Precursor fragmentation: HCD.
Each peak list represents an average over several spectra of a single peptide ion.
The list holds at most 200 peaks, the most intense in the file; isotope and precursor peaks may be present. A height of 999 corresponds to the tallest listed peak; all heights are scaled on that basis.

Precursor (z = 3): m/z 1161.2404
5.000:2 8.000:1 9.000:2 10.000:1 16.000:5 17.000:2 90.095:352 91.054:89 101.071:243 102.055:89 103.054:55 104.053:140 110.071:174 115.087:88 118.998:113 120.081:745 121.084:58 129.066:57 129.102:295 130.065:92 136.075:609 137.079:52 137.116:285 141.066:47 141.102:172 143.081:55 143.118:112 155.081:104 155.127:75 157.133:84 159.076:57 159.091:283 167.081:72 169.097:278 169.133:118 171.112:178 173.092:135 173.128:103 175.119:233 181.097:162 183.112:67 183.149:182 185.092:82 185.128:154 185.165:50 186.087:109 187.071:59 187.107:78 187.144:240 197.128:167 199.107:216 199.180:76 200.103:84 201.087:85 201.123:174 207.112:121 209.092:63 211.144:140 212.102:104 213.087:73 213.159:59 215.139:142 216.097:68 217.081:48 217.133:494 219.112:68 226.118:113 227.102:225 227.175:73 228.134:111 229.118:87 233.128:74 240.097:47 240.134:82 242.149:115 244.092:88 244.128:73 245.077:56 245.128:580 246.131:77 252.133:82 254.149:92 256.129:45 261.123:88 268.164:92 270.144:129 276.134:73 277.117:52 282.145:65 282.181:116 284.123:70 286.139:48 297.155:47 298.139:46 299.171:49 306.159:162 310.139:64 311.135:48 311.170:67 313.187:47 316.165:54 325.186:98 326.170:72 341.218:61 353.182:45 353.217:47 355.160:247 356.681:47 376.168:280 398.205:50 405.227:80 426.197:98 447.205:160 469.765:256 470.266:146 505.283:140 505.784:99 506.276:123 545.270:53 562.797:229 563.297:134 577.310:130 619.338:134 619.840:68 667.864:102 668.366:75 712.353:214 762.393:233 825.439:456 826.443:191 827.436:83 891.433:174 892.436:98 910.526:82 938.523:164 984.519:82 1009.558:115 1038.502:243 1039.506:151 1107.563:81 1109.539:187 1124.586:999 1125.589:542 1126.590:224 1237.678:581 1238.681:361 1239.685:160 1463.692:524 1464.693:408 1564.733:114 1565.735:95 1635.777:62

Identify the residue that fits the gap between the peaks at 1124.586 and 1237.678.
Delta = 113.092; match: leucine or isoleucine (L/I) (residue mass 113.084).

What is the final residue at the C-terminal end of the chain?
Arginine, i.e. R.

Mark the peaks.
175.12	y1+
306.16	y2+
405.23	y3+
506.28	y4+
577.31	y5+
762.39	y7+
891.43	y8+
1038.50	y9+
1109.54	y10+
1463.69	y13+
1564.73	y14+
1635.78	y15+
712.35	b7+
356.68	b7++
825.44	b8+
938.52	b9+
469.77	b9++
1009.56	b10+
505.28	b10++
1124.59	b11+
562.80	b11++
1237.68	b12+
619.34	b12++
667.86	b13++
245.13	y4-NH3++
316.17	y6-NH3++
1107.56	b11-NH3+
910.53	a9+
115.09	AA-CO internal
129.07	GA internal
141.10	AP-CO internal
143.08	AA internal
155.08	AT-H2O internal
157.13	LA-CO internal
159.08	AD-CO internal
169.10	AP internal
171.11	TP-CO internal
173.09	AT internal
173.13	TV-CO internal
181.10	TP-H2O internal
183.11	TV-H2O internal
183.15	LP-CO internal
185.13	LA internal
186.09	NA internal
187.07	AD internal
199.11	TP internal
199.18	LL-CO internal
200.10	QA internal
201.12	TV internal
209.09	PE-H2O internal
211.14	LP internal
212.10	PN internal
216.10	EN-CO internal
219.11	AF internal
226.12	GAP internal
227.10	PE internal
227.18	LL internal
229.12	DL internal
244.09	EN internal
244.13	AAT internal
252.13	ATP-H2O internal
270.14	ATP internal
277.12	FE internal
326.17	DLP internal
355.16	PEQ internal
376.17	PFM internal
426.20	PEQA internal
447.21	PFMA internal
101.07	immonium Q
102.06	immonium E
104.05	immonium M
120.08	immonium F
136.08	immonium Y
121.08	immonium F isotope
137.08	immonium Y isotope
470.27	b9++ isotope
505.78	b10++ isotope
563.30	b11++ isotope
619.84	b12++ isotope
668.37	b13++ isotope
826.44	b8+ isotope
827.44	b8+ 2nd isotope
892.44	y8+ isotope
1039.51	y9+ isotope
1125.59	b11+ isotope
1126.59	b11+ 2nd isotope
1238.68	b12+ isotope
1239.69	b12+ 2nd isotope
1464.69	y13+ isotope
1565.74	y14+ isotope

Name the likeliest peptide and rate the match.
RGAPNCLLLADLPFMAYATPEQAFENAATVMR
Confidence in the match: firm

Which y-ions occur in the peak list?
y1, y2, y3, y4, y5, y7, y8, y9, y10, y13, y14 and y15.

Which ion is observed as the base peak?
m/z 1124.586 is identified as b11+, representing the first 11 residues (RGAPNCLLLAD), charge 1+.